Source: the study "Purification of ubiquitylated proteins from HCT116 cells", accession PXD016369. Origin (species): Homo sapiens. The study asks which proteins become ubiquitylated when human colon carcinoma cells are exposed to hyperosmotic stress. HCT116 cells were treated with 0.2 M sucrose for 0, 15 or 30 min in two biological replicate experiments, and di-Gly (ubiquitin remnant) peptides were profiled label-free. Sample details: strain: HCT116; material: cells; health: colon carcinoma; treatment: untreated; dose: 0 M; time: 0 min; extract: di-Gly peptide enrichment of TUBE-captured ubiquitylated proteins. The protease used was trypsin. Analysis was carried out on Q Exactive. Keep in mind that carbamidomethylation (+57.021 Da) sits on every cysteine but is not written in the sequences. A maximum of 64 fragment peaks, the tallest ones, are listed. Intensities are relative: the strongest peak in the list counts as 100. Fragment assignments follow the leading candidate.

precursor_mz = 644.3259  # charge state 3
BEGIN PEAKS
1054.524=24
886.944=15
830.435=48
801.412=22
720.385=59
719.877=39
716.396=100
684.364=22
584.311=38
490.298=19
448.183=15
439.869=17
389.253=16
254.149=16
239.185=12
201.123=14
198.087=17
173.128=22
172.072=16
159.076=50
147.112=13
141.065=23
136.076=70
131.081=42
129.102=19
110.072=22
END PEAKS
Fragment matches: 147.112 -> y1 +K; 389.253 -> y2 +K[GG]; 490.298 -> y3 +T; 716.396 -> y5 +PE; 830.435 -> y6 +N; 1054.524 -> y8 +SH; 584.311 -> y9^2 +I; 684.364 -> y11^2 +TV; 719.877 -> y12^2 +A; 801.412 -> y13^2 +Y; 886.944 -> y15^2 +GN; 159.076 -> b2 +AS; 129.102 -> y1-18; 141.065 -> b2-18; 198.087 -> b3-18; 131.081 -> a2; 172.072 -> int GN; 173.128 -> int TV-28; 201.123 -> int TV; 110.072 -> immonium H; 136.076 -> immonium Y; 720.385 -> y12^2 13C
Proposed peptide: ASGNYATVISHNPETK[GG]K (prob. 99%)
Explained intensity: 92%; Backbone bonds with an ion: 11 of 16; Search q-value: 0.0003; Protein's organism: Homo sapiens; Measured neutral mass: 1929.956 Da